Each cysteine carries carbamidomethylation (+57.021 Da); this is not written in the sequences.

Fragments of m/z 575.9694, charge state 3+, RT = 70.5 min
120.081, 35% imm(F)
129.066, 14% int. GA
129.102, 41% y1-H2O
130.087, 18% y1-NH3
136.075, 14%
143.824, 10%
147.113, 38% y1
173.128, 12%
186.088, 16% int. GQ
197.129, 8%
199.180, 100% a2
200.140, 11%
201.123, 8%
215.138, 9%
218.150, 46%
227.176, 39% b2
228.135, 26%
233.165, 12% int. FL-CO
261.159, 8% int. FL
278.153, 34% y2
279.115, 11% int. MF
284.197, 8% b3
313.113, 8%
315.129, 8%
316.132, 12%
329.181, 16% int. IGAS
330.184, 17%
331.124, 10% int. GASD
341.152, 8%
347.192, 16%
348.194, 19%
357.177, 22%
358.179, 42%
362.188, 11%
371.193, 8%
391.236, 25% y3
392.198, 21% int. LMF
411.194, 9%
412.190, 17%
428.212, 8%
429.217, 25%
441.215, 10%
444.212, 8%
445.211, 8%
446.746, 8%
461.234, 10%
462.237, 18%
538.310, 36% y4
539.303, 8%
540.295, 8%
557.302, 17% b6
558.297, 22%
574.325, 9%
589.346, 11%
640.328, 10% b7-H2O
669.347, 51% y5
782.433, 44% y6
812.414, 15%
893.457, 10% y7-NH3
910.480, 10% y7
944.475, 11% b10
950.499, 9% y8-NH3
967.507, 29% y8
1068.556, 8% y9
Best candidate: IIGASDTTGQLMFLMK (0.99)
Modifications: none
Chemical formula: C76H128N18O23S2
Calculated monoisotopic mass: 1724.8841 Da
Precursor mass error: +1.3 ppm
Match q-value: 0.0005
Protein's organism: Psylliodes chrysocephalus
Order taken from the database: A4-D6

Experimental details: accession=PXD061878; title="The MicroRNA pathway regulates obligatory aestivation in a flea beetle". Sample organism: Psylliodes chrysocephalus. Recorded for this sample: material: whole body, adult females (pool of 4). For digestion, trypsin was used. Setup: Q Exactive, HCD.